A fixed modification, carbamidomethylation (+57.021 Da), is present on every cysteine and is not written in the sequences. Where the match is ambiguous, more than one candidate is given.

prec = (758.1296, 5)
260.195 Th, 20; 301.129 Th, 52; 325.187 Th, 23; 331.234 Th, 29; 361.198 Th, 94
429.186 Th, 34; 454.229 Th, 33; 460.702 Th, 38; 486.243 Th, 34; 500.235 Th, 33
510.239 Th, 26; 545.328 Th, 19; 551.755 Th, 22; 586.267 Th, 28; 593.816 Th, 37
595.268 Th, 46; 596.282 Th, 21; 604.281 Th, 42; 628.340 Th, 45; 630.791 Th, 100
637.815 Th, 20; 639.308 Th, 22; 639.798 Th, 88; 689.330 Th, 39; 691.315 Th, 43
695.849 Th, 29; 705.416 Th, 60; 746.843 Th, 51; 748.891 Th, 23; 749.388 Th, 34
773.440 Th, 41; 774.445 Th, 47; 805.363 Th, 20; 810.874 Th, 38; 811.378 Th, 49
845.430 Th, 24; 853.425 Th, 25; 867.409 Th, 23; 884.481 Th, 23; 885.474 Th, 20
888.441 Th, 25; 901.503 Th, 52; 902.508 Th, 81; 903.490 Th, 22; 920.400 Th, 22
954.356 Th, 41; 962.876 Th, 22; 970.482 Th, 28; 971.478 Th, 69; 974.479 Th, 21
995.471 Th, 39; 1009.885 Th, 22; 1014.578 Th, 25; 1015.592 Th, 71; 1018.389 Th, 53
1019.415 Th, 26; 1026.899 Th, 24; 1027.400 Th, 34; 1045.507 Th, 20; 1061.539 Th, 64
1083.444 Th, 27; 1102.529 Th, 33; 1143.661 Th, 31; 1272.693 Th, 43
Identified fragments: y2 = 361.198 | y4 = 604.281 | y5 = 691.315 | y6 = 805.363 | y15^2+ = 962.876 | y16^2+ = 1026.899 | y17^2+ = 1083.444 | b2 = 301.129 | b3 = 429.186 | b8 = 920.400 | b8^2+ = 460.702 | b9^2+ = 510.239 | b12^2+ = 639.798 | b13^2+ = 689.330 | b14^2+ = 746.843 | b15^2+ = 810.874 | b16^2+ = 867.409 | b18^2+ = 995.471 | y4-H2O = 586.267 | y15-NH3^2+ = 954.356 | y16-NH3^2+ = 1018.389 | b10-H2O^2+ = 551.755 | b11-H2O^2+ = 595.268 | b12-H2O^2+ = 630.791 | b15^2+ isotope = 811.378 | y16^2+ isotope = 1027.400
Proposed peptide: YHQPGHEAVTSAVDQLQQEFHCCGSNNSQDWR via the M+1 peak
How sure: 90%
Mods: only the fixed ones | Calculated mass: 3784.6132 Da | Cleavages seen: 15 of 31 | Taxon: Homo sapiens | Measured neutral mass: 3785.612 Da (M+1 peak)

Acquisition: Species sampled: Homo sapiens. The study asks which proteins and pathways depend on ARID1A status in ovarian clear cell carcinoma cell lines. ARID1A wild-type OVCA429 cells with or without CRISPR knockout of ARID1A, and ARID1A-mutant OVISE cells with or without doxycycline-induced wild-type ARID1A expression, were compared by label-free proteomics in biological triplicates. Conditions of this sample: material: cultured cells; medium: RPMI 1640 with 10% fetal calf serum. Digestion of the proteins employed trypsin. Fragmentation | HCD.